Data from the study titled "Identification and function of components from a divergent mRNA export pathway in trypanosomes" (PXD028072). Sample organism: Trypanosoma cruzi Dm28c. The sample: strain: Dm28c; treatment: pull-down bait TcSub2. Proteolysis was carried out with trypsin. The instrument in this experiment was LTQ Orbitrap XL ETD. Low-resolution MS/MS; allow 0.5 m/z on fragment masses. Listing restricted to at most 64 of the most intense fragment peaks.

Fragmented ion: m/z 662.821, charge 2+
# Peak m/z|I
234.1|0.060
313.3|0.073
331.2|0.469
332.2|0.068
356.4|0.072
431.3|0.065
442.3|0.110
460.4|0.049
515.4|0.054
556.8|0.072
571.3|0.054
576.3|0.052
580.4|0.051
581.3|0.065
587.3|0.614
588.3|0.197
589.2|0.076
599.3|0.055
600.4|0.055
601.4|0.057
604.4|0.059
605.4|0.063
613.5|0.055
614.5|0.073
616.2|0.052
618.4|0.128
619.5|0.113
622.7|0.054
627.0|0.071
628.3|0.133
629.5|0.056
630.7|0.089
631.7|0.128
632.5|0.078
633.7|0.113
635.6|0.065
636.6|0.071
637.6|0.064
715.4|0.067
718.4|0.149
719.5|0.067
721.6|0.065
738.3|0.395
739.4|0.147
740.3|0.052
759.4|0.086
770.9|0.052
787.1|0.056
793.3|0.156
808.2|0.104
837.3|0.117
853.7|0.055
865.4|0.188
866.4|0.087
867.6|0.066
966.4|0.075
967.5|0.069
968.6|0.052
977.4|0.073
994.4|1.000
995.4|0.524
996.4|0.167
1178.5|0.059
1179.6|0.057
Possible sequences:
- RAPFDMFEPSK - 99%
Elemental formula: C60H89N15O17S
Theoretical neutral mass: 1323.6282 Da
Cleavages seen: 6 of 10
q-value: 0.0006
Precursor neutral mass: 1323.627 Da
Identified fragments: [(994.4, "b8"), (587.3, "b5"), (995.4, "b8 13C"), (331.2, "y3"), (738.3, "y6"), (588.3, "b5 13C"), (865.4, "b7"), (718.4, "b6"), (739.4, "y6 13C"), (837.3, "a7"), (442.3, "y4-H2O"), (866.4, "b7 13C"), (966.4, "a8"), (313.3, "y3-H2O"), (977.4, "b8-NH3"), (719.5, "b6 13C"), (234.1, "y2"), (1178.5, "b10"), (460.4, "y4")]